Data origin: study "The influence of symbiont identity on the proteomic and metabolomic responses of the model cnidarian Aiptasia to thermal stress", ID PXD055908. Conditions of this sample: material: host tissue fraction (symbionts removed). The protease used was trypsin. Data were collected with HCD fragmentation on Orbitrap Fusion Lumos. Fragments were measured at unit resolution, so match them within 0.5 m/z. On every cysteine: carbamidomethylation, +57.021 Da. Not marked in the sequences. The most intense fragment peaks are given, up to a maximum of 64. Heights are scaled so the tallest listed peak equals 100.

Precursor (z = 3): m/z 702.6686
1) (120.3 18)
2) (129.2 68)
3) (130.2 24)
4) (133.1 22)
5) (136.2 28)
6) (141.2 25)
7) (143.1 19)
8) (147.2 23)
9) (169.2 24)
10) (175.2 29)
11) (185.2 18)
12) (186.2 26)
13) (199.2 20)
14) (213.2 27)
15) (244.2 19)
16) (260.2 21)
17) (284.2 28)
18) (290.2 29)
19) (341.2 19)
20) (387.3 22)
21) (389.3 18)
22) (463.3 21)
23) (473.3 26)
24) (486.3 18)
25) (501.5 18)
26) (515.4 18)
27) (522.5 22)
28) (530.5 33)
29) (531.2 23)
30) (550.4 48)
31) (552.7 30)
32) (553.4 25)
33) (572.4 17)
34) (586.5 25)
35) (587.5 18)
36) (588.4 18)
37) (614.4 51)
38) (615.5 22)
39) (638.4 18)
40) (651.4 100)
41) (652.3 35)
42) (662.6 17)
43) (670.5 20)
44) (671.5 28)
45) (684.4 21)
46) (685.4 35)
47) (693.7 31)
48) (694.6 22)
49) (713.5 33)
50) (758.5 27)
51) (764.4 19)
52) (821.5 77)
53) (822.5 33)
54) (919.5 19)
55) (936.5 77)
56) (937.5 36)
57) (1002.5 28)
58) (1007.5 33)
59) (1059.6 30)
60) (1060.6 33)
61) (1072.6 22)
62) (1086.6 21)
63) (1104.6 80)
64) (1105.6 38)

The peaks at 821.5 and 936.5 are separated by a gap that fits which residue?
The residue mass of aspartate (D) is 115.0, which matches the gap of 115.0.

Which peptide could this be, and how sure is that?
VKDSAIVCEPADGLTSCQR (99%)

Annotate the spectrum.
y5 651.4
y10 1104.6
y7 821.5
y8 936.5
b6 614.4
y4 or b10++ 550.4
y10 M+1 1105.6
y8 M+1 937.5
y5 M+1 652.3
y9 1007.5
b7 713.5
y10++ 552.7
y1 175.2
b9 1002.5
a5 473.3
b6 M+1 615.5
y10-H2O 1086.6
y3 463.3
y6 764.4